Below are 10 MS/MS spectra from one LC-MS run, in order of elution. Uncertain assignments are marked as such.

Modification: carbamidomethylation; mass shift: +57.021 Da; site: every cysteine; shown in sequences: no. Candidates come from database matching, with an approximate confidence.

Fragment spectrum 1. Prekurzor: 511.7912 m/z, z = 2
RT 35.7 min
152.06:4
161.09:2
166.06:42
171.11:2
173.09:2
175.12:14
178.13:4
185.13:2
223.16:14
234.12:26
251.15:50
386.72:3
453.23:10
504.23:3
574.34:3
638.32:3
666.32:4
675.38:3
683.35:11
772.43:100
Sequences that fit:
#1 IHPTGSAIAR (high)
Modifications: none | Cleavages seen: 4 of 9 | Protein: Carbon monoxide dehydrogenase large chain (coxL-2, Q5LQT9)
Interpreted peaks:
175.12  y1
574.34  y6
675.38  y7
772.43  y8
386.72  y8++
251.15  b2
223.16  a2
185.13  int(AI)

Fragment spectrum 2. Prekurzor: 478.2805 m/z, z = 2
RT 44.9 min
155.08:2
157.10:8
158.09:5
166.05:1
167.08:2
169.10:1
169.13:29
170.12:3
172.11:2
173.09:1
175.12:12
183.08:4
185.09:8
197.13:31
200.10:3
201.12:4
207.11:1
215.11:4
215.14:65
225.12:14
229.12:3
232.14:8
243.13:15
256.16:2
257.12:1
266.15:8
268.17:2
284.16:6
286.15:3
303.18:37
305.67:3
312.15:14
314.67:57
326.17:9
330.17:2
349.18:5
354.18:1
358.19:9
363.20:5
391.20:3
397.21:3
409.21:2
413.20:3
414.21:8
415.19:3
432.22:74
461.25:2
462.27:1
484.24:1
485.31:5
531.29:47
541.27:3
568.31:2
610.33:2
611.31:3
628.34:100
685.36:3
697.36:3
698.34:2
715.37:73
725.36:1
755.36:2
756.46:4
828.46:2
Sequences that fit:
#1 AQGLTPAVAK (low)
Interpreted peaks:
485.31  y5
756.46  y8
200.10  b2
257.12  b3
568.31  b6
201.12  y2-NH3
183.08  b2-NH3
172.11  a2
Further peaks fit a co-eluting peptide: ELSPVEAGR, charge 2, m/z 479.25; its peaks: y1 175.12, y2 232.14, b2 243.13, y3 303.18, b3 330.17, y4 432.22, y5 531.29, y6 628.34, y7 715.37, y8 828.46

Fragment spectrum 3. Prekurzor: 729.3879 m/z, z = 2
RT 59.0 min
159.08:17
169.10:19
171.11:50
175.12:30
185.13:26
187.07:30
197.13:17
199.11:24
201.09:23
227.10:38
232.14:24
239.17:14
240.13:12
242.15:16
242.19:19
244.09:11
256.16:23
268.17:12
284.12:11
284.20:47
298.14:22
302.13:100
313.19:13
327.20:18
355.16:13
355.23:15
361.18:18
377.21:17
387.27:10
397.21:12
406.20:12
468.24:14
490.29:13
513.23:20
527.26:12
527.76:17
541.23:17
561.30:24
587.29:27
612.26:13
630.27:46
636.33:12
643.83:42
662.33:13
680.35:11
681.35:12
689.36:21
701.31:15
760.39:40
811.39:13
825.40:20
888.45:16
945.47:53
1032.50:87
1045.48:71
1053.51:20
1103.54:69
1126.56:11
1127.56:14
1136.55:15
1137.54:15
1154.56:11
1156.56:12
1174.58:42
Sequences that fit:
#1 VALAASGQAQSIEGR (very high)
Modifications: none | Cleavages seen: 12 of 14 | Protein: Transcriptional regulator, LysR family (SPO3490, Q5LMS2)
Interpreted peaks:
175.12  y1
232.14  y2
361.18  y3
561.30  y5
689.36  y6
760.39  y7
888.45  y8
945.47  y9
1032.50  y10
1103.54  y11
1174.58  y12
171.11  b2
284.20  b3
355.23  b4
1156.56  y12-H2O
681.35  b8-NH3
256.16  int(ALA)
327.20  int(ALAA)

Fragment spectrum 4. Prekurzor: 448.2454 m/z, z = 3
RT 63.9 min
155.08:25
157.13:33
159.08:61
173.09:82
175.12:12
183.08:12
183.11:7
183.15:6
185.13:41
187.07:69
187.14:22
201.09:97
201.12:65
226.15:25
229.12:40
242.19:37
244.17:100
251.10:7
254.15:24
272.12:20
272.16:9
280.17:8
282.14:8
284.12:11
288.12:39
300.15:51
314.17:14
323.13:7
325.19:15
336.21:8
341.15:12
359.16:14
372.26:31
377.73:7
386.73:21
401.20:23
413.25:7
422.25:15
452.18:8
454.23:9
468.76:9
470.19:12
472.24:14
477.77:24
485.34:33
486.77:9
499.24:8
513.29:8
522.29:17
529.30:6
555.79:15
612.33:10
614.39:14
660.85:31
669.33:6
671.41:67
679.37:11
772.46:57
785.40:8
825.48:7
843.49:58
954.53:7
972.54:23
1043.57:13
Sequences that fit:
#1 ADLAEATGELKPK (very high)
Modifications: none | Cleavages seen: 10 of 12 | Protein: DNA-directed RNA polymerase subunit beta' (rpoC, Q5LMQ6)
Interpreted peaks:
244.17  y2
372.26  y3
485.34  y4
614.39  y5
671.41  y6
336.21  y6++
772.46  y7
386.73  y7++
843.49  y8
422.25  y8++
972.54  y9
486.77  y9++
1043.57  y10
522.29  y10++
187.07  b2
300.15  b3
226.15  y2-H2O
377.73  y7-H2O++
825.48  y8-H2O
413.25  y8-H2O++
954.53  y9-H2O
477.77  y9-H2O++
513.29  y10-H2O++
282.14  b3-H2O
159.08  a2
272.16  a3
155.08  int(AT-H2O)
157.13  int(LA-CO)
173.09  int(AT)
183.08  int(AE-H2O)
185.13  int(LA)
201.09  int(AE)
201.12  int(DL-CO)
229.12  int(DL)
242.19  int(LK)
272.12  int(AEA)
288.12  int(TGE)
314.17  int(LAE)
359.16  int(EATG)
401.20  int(TGEL)

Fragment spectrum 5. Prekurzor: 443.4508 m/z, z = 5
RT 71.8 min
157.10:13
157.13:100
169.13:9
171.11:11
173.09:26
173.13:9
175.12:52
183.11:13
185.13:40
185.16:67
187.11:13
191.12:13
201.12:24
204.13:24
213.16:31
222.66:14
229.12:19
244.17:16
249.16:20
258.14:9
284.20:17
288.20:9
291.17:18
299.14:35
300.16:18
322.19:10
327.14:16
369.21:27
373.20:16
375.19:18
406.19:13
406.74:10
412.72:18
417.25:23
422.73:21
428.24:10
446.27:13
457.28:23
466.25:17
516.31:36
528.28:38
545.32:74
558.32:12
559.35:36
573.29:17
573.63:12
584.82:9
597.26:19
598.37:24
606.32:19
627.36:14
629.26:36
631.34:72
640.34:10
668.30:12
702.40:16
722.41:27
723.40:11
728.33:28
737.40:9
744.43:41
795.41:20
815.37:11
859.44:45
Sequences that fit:
#1 LVAIVGAGGDRDPYKRPLMGK (high)
Modifications: none | Cleavages seen: 7 of 20 | Protein: UDP-N-acetylmuramoyl-L-alanyl-D-glutamate--2,6-diaminopimelate ligase (murE, Q5LU76)
Interpreted peaks:
204.13  y2
545.32  y5
795.41  y14++
859.44  y16++
573.29  y16+++
606.32  y17+++
213.16  b2
284.20  b3
187.11  y2-NH3
528.28  y5-NH3
406.74  y7-NH3++
185.16  a2
Further peaks fit a co-eluting peptide: AALDVLER, charge 2, m/z 443.75; its peaks: y1 175.12, y3 417.25, y4 516.31, y5 631.34, y6 744.43

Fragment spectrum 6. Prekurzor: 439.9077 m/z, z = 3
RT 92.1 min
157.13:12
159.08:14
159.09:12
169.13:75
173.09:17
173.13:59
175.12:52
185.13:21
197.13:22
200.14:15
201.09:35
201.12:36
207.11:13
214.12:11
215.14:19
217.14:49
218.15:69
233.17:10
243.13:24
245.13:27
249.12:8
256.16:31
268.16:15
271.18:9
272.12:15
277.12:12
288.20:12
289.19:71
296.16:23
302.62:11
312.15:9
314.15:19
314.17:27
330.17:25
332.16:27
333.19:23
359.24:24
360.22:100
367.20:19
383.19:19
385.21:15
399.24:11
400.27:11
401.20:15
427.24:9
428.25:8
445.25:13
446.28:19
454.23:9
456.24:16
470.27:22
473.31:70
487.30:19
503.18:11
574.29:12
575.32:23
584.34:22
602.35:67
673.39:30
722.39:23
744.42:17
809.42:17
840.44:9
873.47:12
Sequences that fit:
#1 LMSLEAAELAAAK (very high)
Modifications: none | Cleavages seen: 10 of 12 | Protein: Transcription elongation factor (SPO3133, Q5LNS0)
Interpreted peaks:
218.15  y2
289.19  y3
360.22  y4
473.31  y5
602.35  y6
673.39  y7
744.42  y8
873.47  y9
245.13  b2
332.16  b3
445.25  b4
574.29  b5
200.14  y2-H2O
201.12  y2-NH3
271.18  y3-H2O
584.34  y6-H2O
314.15  b3-H2O
427.24  b4-H2O
217.14  a2
157.13  int(LA-CO)
173.09  int(EA-CO)
185.13  int(LA)
201.09  int(EA)
214.12  int(AAA)
215.14  int(LE-CO)
243.13  int(LE)
256.16  int(LAA)
272.12  int(EAA)
296.16  int(LEA-H2O)
312.15  int(SLE-H2O)
314.17  int(LEA)
330.17  int(SLE)
385.21  int(LEAA)
401.20  int(SLEA)
Further peaks fit a co-eluting peptide: ASFELWK, charge 2, m/z 440.73; its peaks: b2 159.08, y2 333.19, y3 446.28, y4 575.32, y5 722.39, y6 809.42

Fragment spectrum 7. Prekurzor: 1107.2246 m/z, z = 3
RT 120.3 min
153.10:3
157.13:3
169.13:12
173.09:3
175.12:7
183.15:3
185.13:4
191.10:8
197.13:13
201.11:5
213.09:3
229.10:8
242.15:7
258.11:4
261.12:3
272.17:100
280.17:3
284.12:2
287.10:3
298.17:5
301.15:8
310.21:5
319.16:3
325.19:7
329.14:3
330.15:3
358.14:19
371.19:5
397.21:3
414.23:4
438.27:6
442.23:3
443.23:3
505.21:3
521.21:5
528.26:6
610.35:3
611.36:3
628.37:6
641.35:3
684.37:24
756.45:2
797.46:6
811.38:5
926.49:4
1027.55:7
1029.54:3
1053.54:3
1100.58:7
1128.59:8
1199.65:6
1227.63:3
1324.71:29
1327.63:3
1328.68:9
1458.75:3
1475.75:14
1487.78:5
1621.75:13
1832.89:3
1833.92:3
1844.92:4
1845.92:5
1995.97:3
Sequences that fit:
#1 KIVNGMLSEGAVEFPMEYPVTTEIPVTDPR (very high)
Modifications: none | Cleavages seen: 15 of 29 | Protein: Precorrin-2 C20-methyltransferase (cobI, Q5LPI2)
Interpreted peaks:
175.12  y1
272.17  y2
684.37  y6
797.46  y7
926.49  y8
1027.55  y9
1128.59  y10
1324.71  y12
1487.78  y13
1844.92  y16
756.45  b7
1029.54  b10
1100.58  b11
1199.65  b12
1328.68  b13
1475.75  b14
1832.89  b17
1995.97  b18
438.27  b4-NH3
1458.75  b14-NH3
169.13  int(PV-CO)
197.13  int(PV)
201.11  int(PM-CO)
213.09  int(DP)
229.10  int(PM)
258.11  int(EGA)
261.12  int(YP)
280.17  int(PVT-H2O)
298.17  int(PVT)
310.21  int(IPV)
358.14  int(PME)
505.21  int(EFPM)
521.21  int(PMEY)
528.26  int(PVTTE)
641.35  int(PVTTEI)
1845.92  y16 M+1

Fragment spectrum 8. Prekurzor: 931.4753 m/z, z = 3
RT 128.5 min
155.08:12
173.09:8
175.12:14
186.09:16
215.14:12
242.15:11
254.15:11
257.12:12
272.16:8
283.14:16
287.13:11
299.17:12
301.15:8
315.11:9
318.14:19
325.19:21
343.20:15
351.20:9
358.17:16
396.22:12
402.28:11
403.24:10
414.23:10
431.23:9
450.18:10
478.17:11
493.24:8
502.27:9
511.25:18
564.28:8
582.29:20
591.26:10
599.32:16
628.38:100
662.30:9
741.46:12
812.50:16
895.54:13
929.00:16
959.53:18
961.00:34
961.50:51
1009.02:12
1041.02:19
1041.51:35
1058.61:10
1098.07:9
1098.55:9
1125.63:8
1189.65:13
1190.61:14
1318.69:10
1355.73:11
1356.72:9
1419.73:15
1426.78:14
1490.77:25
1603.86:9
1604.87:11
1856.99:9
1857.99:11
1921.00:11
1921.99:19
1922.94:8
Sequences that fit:
#1 AGITANAICPGYIATEMVM(+15.99)AIPEKVR (very high)
Modifications: oxidation on M19 | Cleavages seen: 18 of 25 | Protein: Acetoacetyl-CoA reductase (phbB, Q5LXA9)
Interpreted peaks:
175.12  y1
402.28  y3
628.38  y5
741.46  y6
812.50  y7
959.53  y8
1058.61  y9
1189.65  y10
1318.69  y11
1419.73  y12
1490.77  y13
1603.86  y14
1921.00  y17
961.00  y17++
1041.02  y18++
242.15  b3
343.20  b4
414.23  b5
599.32  b7
895.54  y8-CH4SO
1355.73  y12-CH4SO
1426.78  y13-CH4SO
1856.99  y17-CH4SO
929.00  y17-CH4SO++
1009.02  y18-CH4SO++
325.19  b4-H2O
396.22  b5-H2O
511.25  b6-NH3
582.29  b7-NH3
155.08  int(PG)
173.09  int(TA)
186.09  int(AN)
215.14  int(IT)
254.15  int(GIT-H2O)
257.12  int(ANA)
272.16  int(GIT)
287.13  int(TAN)
299.17  int(NAI)
315.11  int(CPG)
318.14  int(PGY)
358.17  int(TANA)
431.23  int(PGYI)
478.17  int(CPGY)
502.27  int(PGYIA)
961.50  y17++ M+1
1041.51  y18++ M+1
1604.87  y14 M+1
1857.99  y17-CH4SO M+1
1921.99  y17 M+1

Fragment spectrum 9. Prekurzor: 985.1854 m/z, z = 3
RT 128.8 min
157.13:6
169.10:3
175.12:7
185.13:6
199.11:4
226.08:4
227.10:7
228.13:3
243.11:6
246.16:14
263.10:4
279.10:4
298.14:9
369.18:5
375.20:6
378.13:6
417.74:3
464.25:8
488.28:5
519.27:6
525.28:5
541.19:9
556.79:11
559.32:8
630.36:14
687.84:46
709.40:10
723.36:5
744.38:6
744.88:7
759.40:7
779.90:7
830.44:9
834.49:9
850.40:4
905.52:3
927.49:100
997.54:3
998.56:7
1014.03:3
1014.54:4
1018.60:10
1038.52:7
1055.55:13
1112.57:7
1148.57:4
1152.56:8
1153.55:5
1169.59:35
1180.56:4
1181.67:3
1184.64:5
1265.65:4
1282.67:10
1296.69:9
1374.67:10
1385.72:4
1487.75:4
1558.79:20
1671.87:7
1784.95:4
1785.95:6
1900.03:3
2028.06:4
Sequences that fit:
#1 IAPEAARPLVYDFDLLNQPAEAALEAR (very high)
Modifications: none | Cleavages seen: 18 of 26 | Protein: DNA-directed DNA polymerase (SPO1807, Q5LSG1)
Interpreted peaks:
175.12  y1
246.16  y2
375.20  y3
488.28  y4
559.32  y5
630.36  y6
759.40  y7
830.44  y8
927.49  y9
464.25  y9++
1055.55  y10
1169.59  y11
1282.67  y12
185.13  b2
709.40  b7
1018.60  b10
1181.67  b11
1296.69  b12
1558.79  b14
779.90  b14++
1671.87  b15
1784.95  b16
1014.03  b18++
1038.52  y10-NH3
519.27  y10-H2O++
1152.56  y11-NH3
1265.65  y12-NH3
157.13  a2
169.10  int(AP)
199.11  int(PE-CO)
227.10  int(PE)
228.13  int(LN)
243.11  int(NQ)
263.10  int(DF)
279.10  int(YD)
298.14  int(APE)
369.18  int(APEA)
378.13  int(DFD)
525.28  int(PEAAR)
541.19  int(YDFD)
1014.54  b18++ M+1
1785.95  b16 M+1

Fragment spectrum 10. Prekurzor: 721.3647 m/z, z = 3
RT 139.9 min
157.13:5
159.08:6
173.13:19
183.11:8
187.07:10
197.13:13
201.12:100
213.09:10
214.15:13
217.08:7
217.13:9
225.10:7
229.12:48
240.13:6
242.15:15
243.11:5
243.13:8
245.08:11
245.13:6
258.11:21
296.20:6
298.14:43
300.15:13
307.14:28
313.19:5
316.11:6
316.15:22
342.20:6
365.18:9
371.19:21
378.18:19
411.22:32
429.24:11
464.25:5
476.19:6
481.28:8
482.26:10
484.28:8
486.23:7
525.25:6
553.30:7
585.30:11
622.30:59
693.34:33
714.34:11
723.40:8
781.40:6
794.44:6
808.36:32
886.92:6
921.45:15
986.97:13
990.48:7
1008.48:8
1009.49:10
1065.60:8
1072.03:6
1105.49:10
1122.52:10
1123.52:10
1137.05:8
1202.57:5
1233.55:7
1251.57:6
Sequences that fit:
#1 DLSILDAALQNSLDAPFACK (very high)
Modifications: only the fixed ones | Cleavages seen: 12 of 19 | Protein: Phenylacetic acid degradation oxidoreductase PaaK (paaK, Q5LVE9)
Interpreted peaks:
307.14  y2
378.18  y3
525.25  y4
622.30  y5
693.34  y6
808.36  y7
921.45  y8
1008.48  y9
1122.52  y10
229.12  b2
316.15  b3
429.24  b4
1105.49  y10-NH3
1233.55  y11-NH3
298.14  b3-H2O
411.22  b4-H2O
781.40  b8-H2O
201.12  a2
159.08  int(DA-CO)
187.07  int(DA)
217.13  int(PF-CO)
243.11  int(QN)
245.13  int(PF)
258.11  int(DAA)
300.15  int(LDA)
342.20  int(ILD)
371.19  int(LDAA)
476.19  int(PFAC)
1123.52  y10 M+1
Further peaks fit a co-eluting peptide: QLASVLEAVSLAERDVPDYLEVDHSK, charge 4, m/z 721.62; its peaks: b2 242.15, b3 313.19, y4 486.23, y5 585.30, y6 714.34, y10 1202.57

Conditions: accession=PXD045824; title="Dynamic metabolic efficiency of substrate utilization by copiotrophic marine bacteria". The study covers Alteromonas macleodii and Ruegeria pomeroyi DSS-3. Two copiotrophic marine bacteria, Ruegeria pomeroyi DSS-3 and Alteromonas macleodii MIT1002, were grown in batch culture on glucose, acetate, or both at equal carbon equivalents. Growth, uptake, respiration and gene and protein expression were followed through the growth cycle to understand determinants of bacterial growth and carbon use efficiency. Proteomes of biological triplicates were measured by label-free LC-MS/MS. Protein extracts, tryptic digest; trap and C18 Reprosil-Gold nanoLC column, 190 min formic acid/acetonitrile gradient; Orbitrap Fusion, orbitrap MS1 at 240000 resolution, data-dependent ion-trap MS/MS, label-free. Digestion protease: trypsin. The instrument in this experiment was Orbitrap Fusion.